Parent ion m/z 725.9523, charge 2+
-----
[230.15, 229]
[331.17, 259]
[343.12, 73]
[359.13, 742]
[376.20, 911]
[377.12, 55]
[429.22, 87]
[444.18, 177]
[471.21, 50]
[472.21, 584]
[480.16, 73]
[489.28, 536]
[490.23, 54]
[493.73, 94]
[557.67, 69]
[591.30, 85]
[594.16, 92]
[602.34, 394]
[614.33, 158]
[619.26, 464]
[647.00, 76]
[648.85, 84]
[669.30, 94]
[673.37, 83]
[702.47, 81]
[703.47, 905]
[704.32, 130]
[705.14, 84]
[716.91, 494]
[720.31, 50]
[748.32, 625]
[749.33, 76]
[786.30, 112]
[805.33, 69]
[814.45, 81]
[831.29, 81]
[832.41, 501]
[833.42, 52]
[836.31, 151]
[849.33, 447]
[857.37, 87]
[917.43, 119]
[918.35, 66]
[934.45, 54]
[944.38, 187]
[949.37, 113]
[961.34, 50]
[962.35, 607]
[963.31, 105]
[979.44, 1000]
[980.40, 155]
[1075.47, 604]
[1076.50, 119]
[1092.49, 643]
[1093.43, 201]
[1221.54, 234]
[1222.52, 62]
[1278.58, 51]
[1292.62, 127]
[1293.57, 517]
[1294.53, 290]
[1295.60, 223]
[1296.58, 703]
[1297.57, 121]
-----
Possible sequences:
#1 [TMT6plex]-EIFETLIK[TMT6plex] [confident, 99%]
Calculated mass: 1449.8849 Da | Share of listed intensity explained: 72% | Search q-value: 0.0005 | From protein: Glutamine--fructose-6-phosphate aminotransferase [isomerizing] 2 (GFPT2, O94808) | Position in protein: 18-25 | Protein's organism: Homo sapiens | Precursor neutral mass: 1449.890 Da | Order taken from the database: none
Annotated peaks: 331.17 a1 | 343.12 y4-18^2+ | 359.13 b1 | 376.20 y1 | 377.12 y1 13C | 444.18 a2 | 471.21 y2-18 | 472.21 b2 | 489.28 y2 | 591.30 a3 | 602.34 y3 | 619.26 b3 | 703.47 y4 | 704.32 y4 13C | 716.91 precursor-18^2+ | 720.31 a4 | 748.32 b4 | 749.33 b4 13C | 814.45 y5-18 | 831.29 b5-18 | 832.41 y5 | 833.42 y5 13C | 849.33 b5 | 934.45 a6 | 944.38 b6-18 | 962.35 b6 | 963.31 b6 13C | 979.44 y6 | 980.40 y6 13C | 1075.47 b7 | 1076.50 b7 13C | 1092.49 y7 | 1093.43 y7 13C

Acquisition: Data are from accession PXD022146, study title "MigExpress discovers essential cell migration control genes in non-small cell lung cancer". Sampled organism(s): Homo sapiens. Recorded for this sample: material: cultured cells (cell lysate); medium: RPMI with 10% FBS. Digestion enzyme: trypsin. Instrument: Orbitrap Fusion Lumos, CID. Fragments were measured at unit resolution, so match them within 0.5 m/z.